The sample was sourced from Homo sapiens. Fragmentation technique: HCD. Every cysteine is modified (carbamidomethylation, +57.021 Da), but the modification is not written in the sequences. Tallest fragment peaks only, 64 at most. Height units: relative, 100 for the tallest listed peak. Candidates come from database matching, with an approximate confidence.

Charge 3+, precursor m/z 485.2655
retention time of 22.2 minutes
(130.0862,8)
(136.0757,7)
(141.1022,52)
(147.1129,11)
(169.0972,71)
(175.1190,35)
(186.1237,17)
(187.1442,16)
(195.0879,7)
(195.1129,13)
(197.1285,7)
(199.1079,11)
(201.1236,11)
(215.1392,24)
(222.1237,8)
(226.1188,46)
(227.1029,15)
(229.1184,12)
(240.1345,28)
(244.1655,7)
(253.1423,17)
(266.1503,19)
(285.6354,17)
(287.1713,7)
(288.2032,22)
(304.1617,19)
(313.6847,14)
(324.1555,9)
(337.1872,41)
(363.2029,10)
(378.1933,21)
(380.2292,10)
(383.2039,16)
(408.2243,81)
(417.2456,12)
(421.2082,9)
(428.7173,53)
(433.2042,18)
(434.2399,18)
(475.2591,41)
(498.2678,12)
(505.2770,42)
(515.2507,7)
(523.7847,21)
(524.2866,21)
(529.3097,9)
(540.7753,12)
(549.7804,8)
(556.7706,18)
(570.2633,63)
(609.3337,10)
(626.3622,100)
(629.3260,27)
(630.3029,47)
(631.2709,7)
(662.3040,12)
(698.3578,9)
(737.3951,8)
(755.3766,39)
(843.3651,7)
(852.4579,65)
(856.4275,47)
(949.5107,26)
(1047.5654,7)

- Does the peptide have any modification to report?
  No, none.

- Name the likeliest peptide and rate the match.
  APAPAPPPEPERPK, 99%

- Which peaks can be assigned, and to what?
  147.1129 = y1, 244.1655 = y2, 529.3097 = y4, 626.3622 = y5, 313.6847 = y5^2, 852.4579 = y7, 949.5107 = y8, 475.2591 = y8^2, 523.7847 = y9^2, 169.0972 = b2, 240.1345 = b3, 337.1872 = b4, 408.2243 = b5, 505.2770 = b6, 130.0862 = y1-NH3, 609.3337 = y5-NH3, 737.3951 = y6-H2O, 222.1237 = b3-H2O, 141.1022 = a2, 380.2292 = a5, 195.1129 = internal-PP, 199.1079 = internal-PE-CO, 227.1029 = internal-PE, 266.1503 = internal-PAP, 324.1555 = internal-PPE, 363.2029 = internal-PAPP, 383.2039 = internal-PER, 421.2082 = internal-PPPE, 434.2399 = internal-PAPAP, 524.2866 = y9^2 isotope

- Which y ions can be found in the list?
  y1, y2, y4, y5, y7, y8 and y9.

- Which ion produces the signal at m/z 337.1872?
  The peak at m/z 337.1872 is b4: the first 4 residues (APAP), charge 1+.